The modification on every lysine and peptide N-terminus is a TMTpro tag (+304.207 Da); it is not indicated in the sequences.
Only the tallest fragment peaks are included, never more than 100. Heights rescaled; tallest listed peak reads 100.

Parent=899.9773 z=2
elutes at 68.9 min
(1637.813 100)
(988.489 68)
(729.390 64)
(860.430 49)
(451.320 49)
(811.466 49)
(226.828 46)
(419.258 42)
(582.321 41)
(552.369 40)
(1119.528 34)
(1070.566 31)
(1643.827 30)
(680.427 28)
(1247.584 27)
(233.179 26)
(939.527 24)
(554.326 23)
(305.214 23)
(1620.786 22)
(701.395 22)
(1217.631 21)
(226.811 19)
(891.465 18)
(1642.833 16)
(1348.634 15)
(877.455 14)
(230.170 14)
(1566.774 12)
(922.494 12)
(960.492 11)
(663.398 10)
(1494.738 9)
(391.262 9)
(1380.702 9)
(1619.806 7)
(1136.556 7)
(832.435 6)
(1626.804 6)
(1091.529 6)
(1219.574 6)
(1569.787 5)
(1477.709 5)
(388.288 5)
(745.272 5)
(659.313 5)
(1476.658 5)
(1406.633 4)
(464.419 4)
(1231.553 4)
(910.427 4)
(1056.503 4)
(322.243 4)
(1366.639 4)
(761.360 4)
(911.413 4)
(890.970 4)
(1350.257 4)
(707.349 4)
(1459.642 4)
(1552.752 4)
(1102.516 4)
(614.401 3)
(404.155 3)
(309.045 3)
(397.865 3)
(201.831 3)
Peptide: NYFMQMQTK, probability 99%
PTMs: only the fixed ones
Theoretical neutral mass: 1797.9403 Da
Bond coverage: 8 of 8
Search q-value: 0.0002
Protein: HTH cro/C1-type domain-containing protein (Bd1885, Q6MLW8)
Protein positions: 189-197
Species: Bdellovibrio bacteriovorus
Measured neutral mass: 1797.940 Da
Order not fixed by the main ion series: none
Assigned peaks:
451.320 y1
552.369 y2
680.427 y3
811.466 y4
939.527 y5
1070.566 y6
1217.631 y7
1380.702 y8
419.258 b1
582.321 b2
729.390 b3
860.430 b4
988.489 b5
1119.528 b6
1247.584 b7
1348.634 b8
663.398 y3-NH3
922.494 y5-NH3
391.262 a1
554.326 a2
701.395 a3
832.435 a4
960.492 a5
1091.529 a6
890.970 precursor-H2O++
891.465 precursor-NH3++
305.214 tag ion

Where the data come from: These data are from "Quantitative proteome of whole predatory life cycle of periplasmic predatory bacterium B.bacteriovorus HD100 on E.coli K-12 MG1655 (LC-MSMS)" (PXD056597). Sample source (organism): Bdellovibrio bacteriovorus HD100. Experimental condition: strain: HD100 and K-12 MG1655; material: cell pellet; genotype: wild type; medium: Ca/HEPES buffer. For digestion, trypsin was used. Source instrument: Orbitrap Fusion Lumos.